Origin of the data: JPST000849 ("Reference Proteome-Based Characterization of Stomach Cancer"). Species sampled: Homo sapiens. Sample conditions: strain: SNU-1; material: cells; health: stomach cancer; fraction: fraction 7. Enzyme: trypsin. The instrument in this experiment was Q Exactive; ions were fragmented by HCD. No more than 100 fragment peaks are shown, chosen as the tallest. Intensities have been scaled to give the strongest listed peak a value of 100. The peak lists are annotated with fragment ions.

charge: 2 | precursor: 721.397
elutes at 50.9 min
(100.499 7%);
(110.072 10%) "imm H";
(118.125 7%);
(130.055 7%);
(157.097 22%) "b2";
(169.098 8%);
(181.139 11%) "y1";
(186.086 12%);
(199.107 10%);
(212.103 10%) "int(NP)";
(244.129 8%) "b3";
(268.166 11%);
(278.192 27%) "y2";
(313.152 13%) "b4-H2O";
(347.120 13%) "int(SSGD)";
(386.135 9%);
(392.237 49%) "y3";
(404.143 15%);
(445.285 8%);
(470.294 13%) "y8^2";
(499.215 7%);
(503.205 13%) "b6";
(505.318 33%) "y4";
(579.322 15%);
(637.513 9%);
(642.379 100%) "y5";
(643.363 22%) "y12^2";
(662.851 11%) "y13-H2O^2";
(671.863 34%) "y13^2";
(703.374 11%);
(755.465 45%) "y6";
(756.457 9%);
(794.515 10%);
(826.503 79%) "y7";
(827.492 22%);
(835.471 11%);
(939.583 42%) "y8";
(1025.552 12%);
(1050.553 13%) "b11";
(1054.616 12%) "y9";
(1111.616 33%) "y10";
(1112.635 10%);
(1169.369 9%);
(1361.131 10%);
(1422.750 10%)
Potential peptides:
  VGSSGDIALHINPR[+6.0201] (prob. 99%)
Mods: a heavy SILAC label on R14 | Elemental formula: C55[13C]6H102N20O20 | Monoisotopic mass: 1440.7781 Da | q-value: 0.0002 | From protein: Galectin-4 (LGALS4, P56470) | Location: 227-240 | Taxon: Homo sapiens | Measured neutral mass: 1440.779 Da